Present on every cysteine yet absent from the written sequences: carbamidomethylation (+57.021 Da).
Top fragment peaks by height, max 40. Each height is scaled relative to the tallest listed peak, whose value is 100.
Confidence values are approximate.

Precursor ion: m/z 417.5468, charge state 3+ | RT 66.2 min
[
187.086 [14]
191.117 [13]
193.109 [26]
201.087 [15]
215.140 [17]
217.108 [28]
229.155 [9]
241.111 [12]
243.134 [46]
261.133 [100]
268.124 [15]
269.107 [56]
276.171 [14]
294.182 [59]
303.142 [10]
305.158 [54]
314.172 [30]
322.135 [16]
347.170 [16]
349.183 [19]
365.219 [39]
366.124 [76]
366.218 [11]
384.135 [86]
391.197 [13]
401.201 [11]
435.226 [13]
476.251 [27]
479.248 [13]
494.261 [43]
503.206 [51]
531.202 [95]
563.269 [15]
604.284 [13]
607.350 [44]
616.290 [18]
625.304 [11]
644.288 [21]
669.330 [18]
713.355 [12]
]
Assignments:
294.182	y2
365.219	y3
494.261	y4
607.350	y5
269.107	b2
384.135	b3
531.202	b4
644.288	b5
276.171	y2-H2O
476.251	y4-H2O
366.124	b3-H2O
241.111	a2
503.206	a4
616.290	a5
201.087	internal-EA
215.140	internal-IE-CO
243.134	internal-IE
314.172	internal-IEA
Sequences that fit:
* HMDFIIEAFK	0.99
Calculated mass: 1249.6165 Da
Residues whose order the peaks leave open: H1-M2, F9-K10

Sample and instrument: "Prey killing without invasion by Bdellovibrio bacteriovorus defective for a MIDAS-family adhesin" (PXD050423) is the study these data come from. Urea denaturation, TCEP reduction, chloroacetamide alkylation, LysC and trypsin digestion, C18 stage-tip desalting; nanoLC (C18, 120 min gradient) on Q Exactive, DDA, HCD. Sample conditions: organism: Escherichia coli prey with Bdellovibrio bacteriovorus predator; strain: B. bacteriovorus HD100 Δbd0875 on E. coli S17-1; material: empty bdelloplasts enriched by Percoll gradient; genotype: predator deletion of bd0875 (MIDAS adhesin). Enzyme used for proteolysis: trypsin. Recorded with HCD fragmentation (instrument: Q Exactive).